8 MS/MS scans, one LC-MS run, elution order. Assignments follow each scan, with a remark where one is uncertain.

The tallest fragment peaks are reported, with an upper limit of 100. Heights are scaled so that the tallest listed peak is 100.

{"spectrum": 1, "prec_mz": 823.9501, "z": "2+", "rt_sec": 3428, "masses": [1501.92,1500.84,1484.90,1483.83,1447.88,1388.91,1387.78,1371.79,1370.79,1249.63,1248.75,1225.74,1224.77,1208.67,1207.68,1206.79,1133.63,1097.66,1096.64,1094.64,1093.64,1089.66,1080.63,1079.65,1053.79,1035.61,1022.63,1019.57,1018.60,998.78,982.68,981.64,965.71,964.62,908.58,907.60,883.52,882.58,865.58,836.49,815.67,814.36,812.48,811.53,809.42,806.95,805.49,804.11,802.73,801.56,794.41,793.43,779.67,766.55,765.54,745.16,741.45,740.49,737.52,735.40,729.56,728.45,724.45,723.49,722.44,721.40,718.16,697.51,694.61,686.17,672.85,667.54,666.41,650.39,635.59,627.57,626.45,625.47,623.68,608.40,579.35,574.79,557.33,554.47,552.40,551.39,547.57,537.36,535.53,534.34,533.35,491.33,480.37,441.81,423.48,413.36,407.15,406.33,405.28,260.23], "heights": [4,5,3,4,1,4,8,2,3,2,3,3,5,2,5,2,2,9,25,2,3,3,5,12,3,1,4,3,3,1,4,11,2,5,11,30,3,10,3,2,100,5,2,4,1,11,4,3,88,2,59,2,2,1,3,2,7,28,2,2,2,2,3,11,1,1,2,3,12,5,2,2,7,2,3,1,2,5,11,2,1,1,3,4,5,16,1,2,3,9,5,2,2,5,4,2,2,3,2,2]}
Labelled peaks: 551.39: y4; 666.41: y5 +D; 765.54: y6 +V; 907.60: y8 +AA; 1022.63: y9 +D; 1093.64: y10 +A; 554.47: b4; 625.47: b5 +A; 740.49: b6 +D; 811.53: b7 +A; 882.58: b8 +A; 981.64: b9 +V; 1096.64: b10 +D; 1224.77: b11 +Q; 1387.78: b12 +Y; 694.61: b12^2+; 1500.84: b13 +I; 533.35: y4-H2O; 534.34: y4-NH3; 537.36: b4-NH3; 608.40: b5-NH3; 723.49: b6-NH3; 794.41: b7-NH3; 865.58: b8-NH3; 964.62: b9-NH3; 1079.65: b10-NH3; 1207.68: b11-NH3; 1370.79: b12-NH3; 1483.83: b13-NH3; 535.53: y4-NH3 13C; 552.40: y4 13C; 626.45: b5 13C; 667.54: y5 13C; 741.45: b6 13C; 766.55: y6 13C; 812.48: b7 13C; 883.52: b8 13C; 908.58: y8 13C; 965.71: b9-NH3 13C; 982.68: b9 13C; 1080.63: b10-NH3 13C; 1094.64: y10 13C; 1097.66: b10 13C; 1208.67: b11-NH3 13C; 1225.74: b11 13C; 1371.79: b12-NH3 13C; 1388.91: b12 13C; 1484.90: b13-NH3 13C; 1501.92: b13 13C
Top candidate: [Carbamyl]-RQILADAAVDQYIK, probability 80%; else something else, probability 20%

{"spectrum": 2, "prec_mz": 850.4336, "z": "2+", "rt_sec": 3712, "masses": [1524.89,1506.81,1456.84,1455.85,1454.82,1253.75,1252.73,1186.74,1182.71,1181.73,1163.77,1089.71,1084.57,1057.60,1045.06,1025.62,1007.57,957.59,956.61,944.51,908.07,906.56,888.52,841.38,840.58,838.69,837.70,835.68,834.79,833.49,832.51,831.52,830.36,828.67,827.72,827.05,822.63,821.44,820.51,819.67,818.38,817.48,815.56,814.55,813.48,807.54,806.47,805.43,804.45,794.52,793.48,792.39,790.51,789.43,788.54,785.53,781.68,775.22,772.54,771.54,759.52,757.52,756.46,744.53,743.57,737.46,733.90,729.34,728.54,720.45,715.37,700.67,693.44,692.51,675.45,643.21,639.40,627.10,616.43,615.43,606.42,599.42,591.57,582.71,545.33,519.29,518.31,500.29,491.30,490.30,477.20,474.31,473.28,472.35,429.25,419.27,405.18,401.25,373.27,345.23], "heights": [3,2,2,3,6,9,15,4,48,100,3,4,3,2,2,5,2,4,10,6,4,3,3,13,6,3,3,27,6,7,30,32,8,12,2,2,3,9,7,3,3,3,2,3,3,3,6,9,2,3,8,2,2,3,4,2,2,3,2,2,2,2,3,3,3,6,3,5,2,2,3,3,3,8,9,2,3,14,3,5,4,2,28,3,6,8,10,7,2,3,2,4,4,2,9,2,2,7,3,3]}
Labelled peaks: 345.23: y3 +GIR; 474.31: y4 +E; 545.33: y5 +A; 692.51: y6 +F; 793.48: y7 +T; 956.61: y8 +Y; 1084.57: y9 +Q; 1181.73: y10 +P; 591.57: y10^2+; 1252.73: y11 +A; 627.10: y11^2+; 518.31: b5; 615.43: b6 +P; 743.57: b7 +Q; 906.56: b8 +Y; 1007.57: b9 +T; 1524.89: b14; 675.45: y6-NH3; 1163.77: y10-H2O; 429.25: b4-H2O; 500.29: b5-H2O; 888.52: b8-H2O; 1506.81: b14-H2O; 419.27: a4; 490.30: a5; 616.43: b6 13C; 693.44: y6 13C; 794.52: y7 13C; 957.59: y8 13C; 1182.71: y10 13C; 1253.75: y11 13C
Top candidate: ELGFAPQYTFAEGIR isolated at M+1, probability 99%

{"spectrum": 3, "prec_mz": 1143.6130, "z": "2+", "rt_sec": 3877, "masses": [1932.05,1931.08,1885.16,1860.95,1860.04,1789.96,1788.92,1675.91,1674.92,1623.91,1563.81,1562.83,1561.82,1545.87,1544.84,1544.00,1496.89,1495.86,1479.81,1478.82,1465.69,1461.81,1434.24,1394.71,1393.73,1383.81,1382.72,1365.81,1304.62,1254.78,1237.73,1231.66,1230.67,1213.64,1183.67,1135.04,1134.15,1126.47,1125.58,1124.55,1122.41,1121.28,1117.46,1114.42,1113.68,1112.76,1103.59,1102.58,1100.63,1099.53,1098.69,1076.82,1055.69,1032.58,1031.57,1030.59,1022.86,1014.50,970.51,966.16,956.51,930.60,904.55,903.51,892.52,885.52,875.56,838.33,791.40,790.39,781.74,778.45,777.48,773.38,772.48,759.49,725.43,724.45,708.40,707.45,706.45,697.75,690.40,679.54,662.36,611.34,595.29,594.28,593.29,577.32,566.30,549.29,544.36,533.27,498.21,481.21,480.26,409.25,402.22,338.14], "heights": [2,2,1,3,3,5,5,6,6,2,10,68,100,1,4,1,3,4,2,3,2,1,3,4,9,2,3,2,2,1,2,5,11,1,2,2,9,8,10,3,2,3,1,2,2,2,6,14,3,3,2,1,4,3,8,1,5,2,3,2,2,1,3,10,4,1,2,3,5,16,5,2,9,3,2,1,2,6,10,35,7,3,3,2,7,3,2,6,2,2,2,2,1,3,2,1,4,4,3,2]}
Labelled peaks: 402.22: y3 +NLR; 533.27: y4 +M; 662.36: y5 +E; 790.39: y6 +Q; 903.51: y7 +I; 1031.57: y8 +Q; 1102.58: y9 +A; 1230.67: y10 +Q; 1393.73: y11 +Y; 1561.82: y13 +PA; 1674.92: y14 +L; 1788.92: y15 +N; 1860.04: y16 +A; 1931.08: y17 +A; 966.16: y17^2+; 611.34: b6; 724.45: b7 +L; 892.52: b9 +PA; 1055.69: b10 +Y; 1183.67: b11 +Q; 1382.72: b13 +AQ; 1495.86: b14 +I; 1623.91: b15 +Q; 773.38: y6-NH3; 1014.50: y8-NH3; 1544.84: y13-NH3; 409.25: b4-NH3; 480.26: b5-NH3; 593.29: b6-H2O; 594.28: b6-NH3; 706.45: b7-H2O; 707.45: b7-NH3; 875.56: b9-NH3; 1237.73: b12-NH3; 1478.82: b14-NH3; 1134.15: parent-H2O^2+; 481.21: b5-NH3 13C; 595.29: b6-NH3 13C; 708.40: b7-NH3 13C; 725.43: b7 13C; 791.40: y6 13C; 904.55: y7 13C; 1032.58: y8 13C; 1103.59: y9 13C; 1231.66: y10 13C; 1383.81: b13 13C; 1394.71: y11 13C; 1479.81: b14-NH3 13C; 1496.89: b14 13C; 1545.87: y13-NH3 13C; 1562.83: y13 13C; 1675.91: y14 13C; 1789.96: y15 13C; 1860.95: y16 13C; 1932.05: y17 13C
Top candidate: QLLAANLPAYQAQIQEMNLR isolated at M+1, probability 95%

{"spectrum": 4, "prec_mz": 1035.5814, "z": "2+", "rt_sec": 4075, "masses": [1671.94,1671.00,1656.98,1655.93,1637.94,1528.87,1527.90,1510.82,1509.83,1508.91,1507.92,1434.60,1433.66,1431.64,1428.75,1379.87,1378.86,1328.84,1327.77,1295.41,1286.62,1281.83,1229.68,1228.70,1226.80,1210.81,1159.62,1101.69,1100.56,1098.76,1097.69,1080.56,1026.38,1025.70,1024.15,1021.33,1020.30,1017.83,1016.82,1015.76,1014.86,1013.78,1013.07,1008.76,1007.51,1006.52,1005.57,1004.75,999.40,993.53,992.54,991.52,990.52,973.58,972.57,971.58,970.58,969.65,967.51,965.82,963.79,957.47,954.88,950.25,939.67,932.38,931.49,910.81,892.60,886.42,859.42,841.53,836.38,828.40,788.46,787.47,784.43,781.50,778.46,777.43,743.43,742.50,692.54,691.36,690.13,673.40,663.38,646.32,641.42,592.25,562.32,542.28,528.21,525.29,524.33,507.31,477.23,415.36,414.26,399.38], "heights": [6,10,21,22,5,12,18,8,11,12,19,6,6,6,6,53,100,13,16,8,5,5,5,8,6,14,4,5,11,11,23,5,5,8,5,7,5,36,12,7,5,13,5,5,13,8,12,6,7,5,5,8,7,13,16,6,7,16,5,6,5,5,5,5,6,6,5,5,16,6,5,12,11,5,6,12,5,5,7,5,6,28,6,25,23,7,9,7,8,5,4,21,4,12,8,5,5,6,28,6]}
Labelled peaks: 414.26: y4; 542.28: y5 +Q; 641.42: y6 +V; 742.50: y7 +T; 841.53: y8 +V; 969.65: y9 +Q; 1097.69: y10 +Q; 1210.81: y11 +L; 1281.83: y12 +A; 1378.86: y13 +P; 690.13: y13^2+; 1507.92: y14 +E; 1671.00: y15 +Y; 892.60: y16^2+ +L; 399.38: b3 +VWL; 562.32: b4 +Y; 691.36: b5 +E; 788.46: b6 +P; 859.42: b7 +A; 972.57: b8 +L; 1100.56: b9 +Q; 1228.70: b10 +Q; 1327.77: b11 +V; 1428.75: b12 +T; 1527.90: b13 +V; 1655.93: b14 +Q; 524.33: y5-H2O; 525.29: y5-NH3; 1080.56: y10-NH3; 673.40: b5-H2O; 1637.94: b14-H2O; 663.38: a5; 415.36: y4 13C; 692.54: b5 13C; 743.43: y7 13C; 970.58: y9 13C; 973.58: b8 13C; 1098.76: y10 13C; 1101.69: b9 13C; 1229.68: b10 13C; 1328.84: b11 13C; 1379.87: y13 13C; 1508.91: y14 13C; 1528.87: b13 13C; 1656.98: b14 13C; 1671.94: y15 13C
Top candidate: VWLYEPALQQVTVQPLGK isolated at M+1, probability 99%

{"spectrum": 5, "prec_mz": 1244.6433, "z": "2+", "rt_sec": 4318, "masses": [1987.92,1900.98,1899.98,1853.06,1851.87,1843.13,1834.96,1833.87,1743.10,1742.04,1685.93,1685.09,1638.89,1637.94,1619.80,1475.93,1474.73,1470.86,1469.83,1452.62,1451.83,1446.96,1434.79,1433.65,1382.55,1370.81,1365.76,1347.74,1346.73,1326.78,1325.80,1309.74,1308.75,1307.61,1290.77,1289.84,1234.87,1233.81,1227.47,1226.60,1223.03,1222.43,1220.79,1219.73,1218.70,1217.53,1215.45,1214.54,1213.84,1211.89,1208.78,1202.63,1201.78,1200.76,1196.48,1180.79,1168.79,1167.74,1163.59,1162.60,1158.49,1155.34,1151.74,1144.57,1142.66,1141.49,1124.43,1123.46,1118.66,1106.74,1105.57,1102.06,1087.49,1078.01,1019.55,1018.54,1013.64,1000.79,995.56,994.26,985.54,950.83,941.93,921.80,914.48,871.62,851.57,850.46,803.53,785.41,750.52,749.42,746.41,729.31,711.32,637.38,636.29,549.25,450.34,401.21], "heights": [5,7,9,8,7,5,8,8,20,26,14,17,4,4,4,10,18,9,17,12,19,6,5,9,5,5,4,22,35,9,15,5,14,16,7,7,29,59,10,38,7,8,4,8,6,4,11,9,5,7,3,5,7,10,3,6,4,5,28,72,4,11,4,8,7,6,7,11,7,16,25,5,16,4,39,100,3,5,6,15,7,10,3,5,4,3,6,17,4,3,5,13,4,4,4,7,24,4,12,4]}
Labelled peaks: 450.34: y4; 549.25: y5 +V; 636.29: y6 +S; 749.42: y7 +L; 850.46: y8 +T; 1018.54: y10 +PA; 1105.57: y11 +S; 1162.60: y12 +G; 1233.81: y13 +A; 1346.73: y14 +L; 1474.73: y15 +Q; 1685.09: y17 +PL; 1742.04: y18 +G; 871.62: y18^2+; 1843.13: y19 +T; 1899.98: y20 +G; 950.83: y20^2+; 994.26: y21^2+ +S; 1208.78: y24^2+ +DQW; 746.41: b7; 1013.64: b10 +GPL; 1141.49: b11 +Q; 1325.80: b13 +LA; 1382.55: b14 +G; 1469.83: b15 +S; 1637.94: b17 +PA; 1851.87: b19 +TL; 1144.57: y12-H2O; 729.31: b7-NH3; 995.56: b10-H2O; 1123.46: b11-H2O; 1307.61: b13-H2O; 1365.76: b14-NH3; 1451.83: b15-H2O; 1619.80: b17-H2O; 1833.87: b19-H2O; 985.54: a10; 1226.60: a12; 1087.49: y11-H2O or y22^2+; 637.38: y6 13C; 750.52: y7 13C; 851.57: y8 13C; 1019.55: y10 13C; 1106.74: y11 13C; 1163.59: y12 13C; 1234.87: y13 13C; 1308.75: b13-H2O 13C; 1326.78: b13 13C; 1347.74: y14 13C; 1470.86: b15 13C; 1638.89: b17 13C; 1685.93: y17 13C; 1743.10: y18 13C; 1853.06: b19 13C; 1900.98: y20 13C
Top candidate: ADQWSGTGPLQLAGSPATLSVFAGR isolated at M+1, probability 99%

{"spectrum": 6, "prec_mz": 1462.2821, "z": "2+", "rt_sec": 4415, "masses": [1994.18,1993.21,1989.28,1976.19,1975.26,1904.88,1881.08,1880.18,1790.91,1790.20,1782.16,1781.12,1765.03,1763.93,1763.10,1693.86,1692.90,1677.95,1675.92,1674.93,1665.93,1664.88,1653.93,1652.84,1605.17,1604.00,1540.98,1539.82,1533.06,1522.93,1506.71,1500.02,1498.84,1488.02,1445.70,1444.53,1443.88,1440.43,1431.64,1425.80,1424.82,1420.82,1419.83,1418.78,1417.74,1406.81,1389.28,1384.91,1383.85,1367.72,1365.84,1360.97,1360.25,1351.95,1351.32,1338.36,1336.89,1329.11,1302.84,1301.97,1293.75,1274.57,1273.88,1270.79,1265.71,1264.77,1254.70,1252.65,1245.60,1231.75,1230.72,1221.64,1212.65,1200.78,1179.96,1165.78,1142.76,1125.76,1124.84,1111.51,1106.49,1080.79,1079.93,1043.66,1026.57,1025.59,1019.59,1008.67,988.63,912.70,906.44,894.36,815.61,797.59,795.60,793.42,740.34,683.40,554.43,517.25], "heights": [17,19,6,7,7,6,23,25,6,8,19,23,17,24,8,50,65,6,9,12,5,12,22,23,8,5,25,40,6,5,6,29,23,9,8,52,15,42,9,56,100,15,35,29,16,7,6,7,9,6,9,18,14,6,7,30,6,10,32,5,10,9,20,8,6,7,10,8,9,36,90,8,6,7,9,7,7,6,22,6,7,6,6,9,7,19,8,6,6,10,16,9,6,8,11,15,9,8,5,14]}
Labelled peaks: 517.25: y5; 793.42: y7 +YL; 906.44: y8 +L; 1019.59: y9 +I; 1230.72: y11 +PN; 1367.72: y12 +H; 1424.82: y13 +G; 1539.82: y14 +D; 1652.84: y15 +I; 1880.18: y17 +VQ; 1993.21: y18 +L; 1273.88: y25^2+; 1043.66: b12; 1142.76: b13 +V; 1270.79: b14 +Q; 1383.85: b15 +I; 1498.84: b16 +D; 1692.90: b18 +GH; 1360.25: b27^2+; 1212.65: y11-H2O; 1406.81: y13-H2O; 1522.93: y14-NH3; 1763.93: y16-NH3; 1264.77: y25-H2O^2+; 683.40: b8-H2O; 1025.59: b12-H2O; 1252.65: b14-H2O; 1365.84: b15-H2O; 1674.93: b18-H2O; 1664.88: a18; 1231.75: y11 13C; 1384.91: b15 13C; 1425.80: y13 13C; 1540.98: y14 13C; 1653.93: y15 13C; 1693.86: b18 13C; 1765.03: y16-NH3 13C; 1881.08: y17 13C; 1994.18: y18 13C
Top candidate: TFAGPGGLTGALVQIDGHPNILYLTPDGK isolated at M+1, probability 99%

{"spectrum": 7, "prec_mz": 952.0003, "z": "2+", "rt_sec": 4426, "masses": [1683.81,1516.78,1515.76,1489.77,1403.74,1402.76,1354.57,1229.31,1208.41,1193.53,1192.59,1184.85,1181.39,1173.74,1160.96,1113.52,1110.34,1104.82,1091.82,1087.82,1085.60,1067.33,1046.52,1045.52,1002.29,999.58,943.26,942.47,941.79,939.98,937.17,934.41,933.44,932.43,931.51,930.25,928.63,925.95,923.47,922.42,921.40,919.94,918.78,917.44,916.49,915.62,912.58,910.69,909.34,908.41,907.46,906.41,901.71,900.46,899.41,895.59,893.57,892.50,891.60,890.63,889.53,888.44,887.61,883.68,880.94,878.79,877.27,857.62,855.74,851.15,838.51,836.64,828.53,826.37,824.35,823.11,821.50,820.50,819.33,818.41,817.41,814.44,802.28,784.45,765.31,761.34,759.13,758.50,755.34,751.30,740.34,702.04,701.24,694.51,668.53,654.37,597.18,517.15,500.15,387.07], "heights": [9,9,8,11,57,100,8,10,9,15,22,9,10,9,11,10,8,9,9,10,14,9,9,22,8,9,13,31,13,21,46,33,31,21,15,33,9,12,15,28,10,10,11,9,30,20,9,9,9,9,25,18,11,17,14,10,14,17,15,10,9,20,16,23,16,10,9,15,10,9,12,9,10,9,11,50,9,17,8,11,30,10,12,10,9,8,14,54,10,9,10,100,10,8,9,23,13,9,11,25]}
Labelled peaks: 517.15: y4; 654.37: y5 +H; 817.41: y6 +Y; 916.49: y7 +V; 1045.52: y8 +E; 1192.59: y9 +F; 1402.76: y11 +PL; 702.04: y11^2+; 1515.76: y12 +L; 758.50: y12^2+; 823.11: y13^2+ +E; 387.07: b3 +AWE; 500.15: b4 +L; 1085.60: b9; 899.41: y7-NH3; 597.18: b5 or y9^2+; 942.47: parent-H2O^2+; 818.41: y6 13C; 917.44: y7 13C; 1046.52: y8 13C; 1193.53: y9 13C; 1403.74: y11 13C; 1516.78: y12 13C
Top candidate: AWELPLFEVYHEQLK isolated at M+1, probability 99%

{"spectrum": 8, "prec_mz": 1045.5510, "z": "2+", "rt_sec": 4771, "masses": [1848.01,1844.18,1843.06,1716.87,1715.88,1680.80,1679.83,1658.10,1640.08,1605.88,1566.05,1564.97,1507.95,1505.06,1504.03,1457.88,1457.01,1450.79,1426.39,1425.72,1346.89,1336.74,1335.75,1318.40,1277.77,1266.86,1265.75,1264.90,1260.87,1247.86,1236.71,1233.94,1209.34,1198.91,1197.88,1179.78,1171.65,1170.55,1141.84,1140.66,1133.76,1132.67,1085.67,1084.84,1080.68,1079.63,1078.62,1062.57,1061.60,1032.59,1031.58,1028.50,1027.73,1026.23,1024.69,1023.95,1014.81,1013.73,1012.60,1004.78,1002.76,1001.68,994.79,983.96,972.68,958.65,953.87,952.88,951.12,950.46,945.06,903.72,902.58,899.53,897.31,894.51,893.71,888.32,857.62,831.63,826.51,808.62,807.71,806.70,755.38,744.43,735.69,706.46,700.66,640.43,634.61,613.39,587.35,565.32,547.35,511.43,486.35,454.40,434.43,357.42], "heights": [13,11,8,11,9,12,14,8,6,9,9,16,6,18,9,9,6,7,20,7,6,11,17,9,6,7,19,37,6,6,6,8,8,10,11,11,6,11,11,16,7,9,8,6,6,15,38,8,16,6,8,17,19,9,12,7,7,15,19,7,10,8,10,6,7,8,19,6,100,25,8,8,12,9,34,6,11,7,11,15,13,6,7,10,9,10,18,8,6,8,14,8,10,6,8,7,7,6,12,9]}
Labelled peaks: 357.42: y3 +LPK; 486.35: y4 +E; 587.35: y5 +T; 700.66: y6 +I; 831.63: y7 +M; 902.58: y8 +A; 1031.58: y9 +E; 1132.67: y10 +T; 1346.89: y12 +IT; 613.39: b7; 744.43: b8 +M; 857.62: b9 +I; 958.65: b10 +T; 1170.55: b12-H2O; 1715.88: b17-H2O; 903.72: y8 13C; 1032.59: y9 13C; 1133.76: y10 13C; 1171.65: b12-H2O 13C
Top candidate: [Carbamyl]-AASVAGLMITTEAMITELPK, probability 40%; else something else, probability 60%

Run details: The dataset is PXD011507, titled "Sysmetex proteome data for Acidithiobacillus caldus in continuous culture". The biological material was derived from Acidithiobacillus caldus. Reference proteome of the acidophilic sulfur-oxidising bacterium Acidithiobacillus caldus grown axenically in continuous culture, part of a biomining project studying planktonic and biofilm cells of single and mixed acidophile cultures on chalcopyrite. Sample conditions: strain: DSM 8584; genome: GCF_000175575.2; setting: axenic continuous culture, 38 °C; medium: Mackintosh basal salt medium with 5 mM potassium tetrathionate, pH 2.0. Digestion of the proteins employed trypsin. For these measurements the instrument was LTQ Orbitrap Elite and fragmentation was done by CID. The fragment scans are low resolution (about ±0.5 m/z).